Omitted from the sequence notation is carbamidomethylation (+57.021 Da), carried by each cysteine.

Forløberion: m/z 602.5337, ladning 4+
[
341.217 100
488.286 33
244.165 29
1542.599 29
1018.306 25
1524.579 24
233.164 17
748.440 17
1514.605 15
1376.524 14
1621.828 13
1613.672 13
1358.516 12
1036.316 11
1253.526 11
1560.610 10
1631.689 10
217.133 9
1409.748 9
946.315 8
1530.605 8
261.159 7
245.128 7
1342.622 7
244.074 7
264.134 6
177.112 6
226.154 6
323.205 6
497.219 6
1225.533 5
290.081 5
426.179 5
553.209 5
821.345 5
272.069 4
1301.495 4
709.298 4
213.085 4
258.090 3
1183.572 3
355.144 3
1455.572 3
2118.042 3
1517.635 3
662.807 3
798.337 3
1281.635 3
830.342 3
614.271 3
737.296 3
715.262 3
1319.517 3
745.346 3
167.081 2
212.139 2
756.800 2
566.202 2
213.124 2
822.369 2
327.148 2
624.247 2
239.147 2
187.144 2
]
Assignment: ECPPCAAPDLLGGPSVFIFPPK plus a calcium ion in place of two protons (+37.947 Da), site not determined
Confidence in the match: 0.90
Measured neutral mass: 2406.106 Da
Fragment ions: 217.133 int. FP-CO; 226.154 y2-H2O; 233.164 int. FI-CO; 244.165 y2; 245.128 int. FP; 258.090 int. CP; 261.159 int. FI; 272.069 b2-H2O; 290.081 b2; 323.205 y3-H2O; 341.217 y3; 355.144 int. CPP; 426.179 int. PPCA; 488.286 y4; 497.219 int. PPCAA; 748.440 y6; 1018.306 b9-H2O; 1036.316 b9; 1301.495 b12-H2O; 1319.517 b12; 1358.516 b13-H2O; 1376.524 b13; 1455.572 b14-H2O; 1542.599 b15-H2O; 1560.610 b15; 1621.828 y15; 2118.042 y20

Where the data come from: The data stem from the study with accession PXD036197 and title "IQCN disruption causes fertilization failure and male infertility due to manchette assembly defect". Sampled organism(s): Mus musculus. The study examines how loss of the IQ-motif protein IQCN causes sperm head defects and fertilization failure. Calmodulin was immunoprecipitated from testes of wild-type and Iqcn knockout mice (two per group) and co-precipitated proteins were quantified label-free by LC-MS to find calmodulin-binding proteins altered by IQCN loss. Digestion enzyme: trypsin. The instrument used was Q Exactive HF. These are deconvoluted peaks, so an ion of higher charge, the precursor included, can appear at its 1+ m/z.